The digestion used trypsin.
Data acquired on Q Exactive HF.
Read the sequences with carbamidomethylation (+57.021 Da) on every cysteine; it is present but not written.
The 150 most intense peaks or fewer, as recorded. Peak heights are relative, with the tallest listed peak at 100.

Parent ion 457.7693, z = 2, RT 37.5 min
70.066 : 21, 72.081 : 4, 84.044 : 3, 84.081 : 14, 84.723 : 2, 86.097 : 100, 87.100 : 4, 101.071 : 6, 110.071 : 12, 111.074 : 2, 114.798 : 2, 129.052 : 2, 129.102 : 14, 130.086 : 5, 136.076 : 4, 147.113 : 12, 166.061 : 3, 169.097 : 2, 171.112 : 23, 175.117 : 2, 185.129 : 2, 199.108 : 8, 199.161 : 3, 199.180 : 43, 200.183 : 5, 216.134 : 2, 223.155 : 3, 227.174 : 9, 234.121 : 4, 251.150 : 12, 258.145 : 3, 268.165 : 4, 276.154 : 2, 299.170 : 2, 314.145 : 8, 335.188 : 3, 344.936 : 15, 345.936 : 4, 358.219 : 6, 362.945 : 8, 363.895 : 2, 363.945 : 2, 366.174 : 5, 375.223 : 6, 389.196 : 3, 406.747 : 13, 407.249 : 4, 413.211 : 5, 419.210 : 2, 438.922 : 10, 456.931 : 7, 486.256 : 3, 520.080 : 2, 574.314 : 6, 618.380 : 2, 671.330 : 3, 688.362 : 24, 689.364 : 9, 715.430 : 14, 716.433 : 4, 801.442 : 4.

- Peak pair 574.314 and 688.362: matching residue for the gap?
  With a residue mass of 114.043, asparagine (N) matches the gap of 114.048.

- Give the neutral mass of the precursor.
  913.524 Da, found by subtracting 1.00728 from the m/z and multiplying the difference by 2.

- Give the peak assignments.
  86.10 = immonium L/I; 199.18 = a(2); 688.36 = y(6); 84.08 = immonium K-NH3; 129.10 = y(1)-H2O; 147.11 = y(1); 689.36 = y(6) isotope; 227.17 = b(2); 314.15 = int. NAQ; 101.07 = immonium Q; 375.22 = y(3); 574.31 = y(5); 413.21 = int. NAQV; 130.09 = y(1)-NH3; 200.18 = a(2) isotope; 87.10 = immonium L/I isotope; 801.44 = y(7); 72.08 = immonium V; 84.04 = immonium E-H2O; 258.15 = y(2)-H2O; 671.33 = y(6)-NH3; 486.26 = y(4)-NH3; 276.15 = y(2); 299.17 = int. LNA

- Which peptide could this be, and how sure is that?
  LLNAQVEK
Assignment confidence: very strong, 99%
Alternative assignments: n/a

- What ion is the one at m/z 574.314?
  The ion observed at m/z 574.314 is y(5). It represents the last 5 residues (AQVEK), charge 1+.

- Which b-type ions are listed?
  b2.

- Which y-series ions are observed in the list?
  y1, y2, y3, y5, y6 and y7.

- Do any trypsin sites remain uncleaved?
  There are none.